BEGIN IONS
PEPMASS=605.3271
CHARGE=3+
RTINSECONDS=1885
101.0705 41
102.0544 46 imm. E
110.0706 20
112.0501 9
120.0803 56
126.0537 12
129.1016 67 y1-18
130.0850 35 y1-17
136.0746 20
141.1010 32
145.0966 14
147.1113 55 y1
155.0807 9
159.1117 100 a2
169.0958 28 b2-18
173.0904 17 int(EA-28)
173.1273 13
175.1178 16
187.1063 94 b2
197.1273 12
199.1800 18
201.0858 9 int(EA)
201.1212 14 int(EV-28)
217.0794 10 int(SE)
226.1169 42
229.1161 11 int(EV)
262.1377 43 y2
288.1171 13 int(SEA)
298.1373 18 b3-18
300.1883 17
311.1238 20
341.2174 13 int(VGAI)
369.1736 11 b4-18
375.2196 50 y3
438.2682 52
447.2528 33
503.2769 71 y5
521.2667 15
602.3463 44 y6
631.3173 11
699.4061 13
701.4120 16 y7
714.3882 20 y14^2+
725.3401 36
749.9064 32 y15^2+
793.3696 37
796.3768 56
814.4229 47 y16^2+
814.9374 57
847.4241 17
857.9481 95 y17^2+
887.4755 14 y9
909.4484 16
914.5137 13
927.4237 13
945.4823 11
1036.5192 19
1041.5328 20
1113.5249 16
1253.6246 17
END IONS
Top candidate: VSEAAVRVDGEVVGAIDK
Est. probability: 99%
Lower-ranked matches: none found
Theoretical neutral mass: 1812.9581 Da
Mass error: +0.7 ppm
Explained intensity: 55%
Protein's organism: Vibrio cholerae
Measured neutral mass: 1812.959 Da
Residues whose order the peaks leave open: A5-D9, G10-E11, G14-A15

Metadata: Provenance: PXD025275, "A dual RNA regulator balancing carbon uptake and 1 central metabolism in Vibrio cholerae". Source species: Vibrio cholerae O1 biovar El Tor str. N16961. Sample details: material: cell lysate immunoprecipitate; genotype: wild type with SPA-tagged vcdP over-expression plasmid; treatment: anti-FLAG pull-down; medium: LB; time: mid-log phase. Digested with trypsin. Acquired on Q Exactive Plus with HCD.